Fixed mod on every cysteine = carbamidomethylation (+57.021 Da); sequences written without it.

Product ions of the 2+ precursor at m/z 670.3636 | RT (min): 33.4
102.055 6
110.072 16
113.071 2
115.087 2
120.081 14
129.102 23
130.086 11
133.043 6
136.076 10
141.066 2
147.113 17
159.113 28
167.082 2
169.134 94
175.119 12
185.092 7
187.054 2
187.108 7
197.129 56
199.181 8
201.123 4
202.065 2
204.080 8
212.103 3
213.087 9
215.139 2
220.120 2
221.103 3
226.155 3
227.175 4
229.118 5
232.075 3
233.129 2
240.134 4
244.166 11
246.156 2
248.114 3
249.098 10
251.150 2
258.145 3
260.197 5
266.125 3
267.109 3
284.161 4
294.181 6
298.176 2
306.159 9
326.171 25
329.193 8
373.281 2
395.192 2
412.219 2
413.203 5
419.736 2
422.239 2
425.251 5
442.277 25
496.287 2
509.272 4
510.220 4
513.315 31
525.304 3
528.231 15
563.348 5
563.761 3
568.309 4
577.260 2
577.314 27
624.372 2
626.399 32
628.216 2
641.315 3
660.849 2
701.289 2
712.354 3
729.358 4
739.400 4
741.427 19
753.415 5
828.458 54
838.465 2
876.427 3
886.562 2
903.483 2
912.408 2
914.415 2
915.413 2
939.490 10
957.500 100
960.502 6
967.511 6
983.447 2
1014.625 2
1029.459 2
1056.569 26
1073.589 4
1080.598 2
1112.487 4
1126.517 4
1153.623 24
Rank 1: SVPVESDIAPVAR (very strong, 99%)
Mods: none
Elemental formula: C58H98N16O20
Matched intensity: 65%
Bonds covered: 10 of 12
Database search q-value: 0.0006
Protein match: Alpha-2-macroglobulin (A2M, Q7SIH1)
Protein positions: 527-539
Specificity: one end was not made by the enzyme
Annotated peaks: immonium E = 102.06, a2 = 159.11, int(VP-CO) = 169.13, y1 = 175.12, b2 = 187.11, int(VP) = 197.13, int(VE-CO) = 201.12, int(VE) = 229.12, y2 = 246.16, b3 = 284.16, int(PVE) = 326.17, int(PVES) = 413.20, y4-NH3 = 425.25, y4 = 442.28, y5-NH3 = 496.29, y5 = 513.32, int(PVESD) = 528.23, y11-H2O²⁺ = 568.31, y11²⁺ = 577.31, y6 = 626.40, int(PVESDI) = 641.32, y7 = 741.43, y8 = 828.46, y9-H2O = 939.49, y9 = 957.50, y10 = 1056.57, y11 = 1153.62

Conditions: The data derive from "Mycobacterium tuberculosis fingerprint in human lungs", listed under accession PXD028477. Species listed for the study: Homo sapiens and Mycobacterium tuberculosis H37Rv. Recorded for this sample: material: exhaled breath condensate; extract: total protein, trypsin digest. Peptides were generated by digestion with trypsin. Spectrometer: Q Exactive HF-X.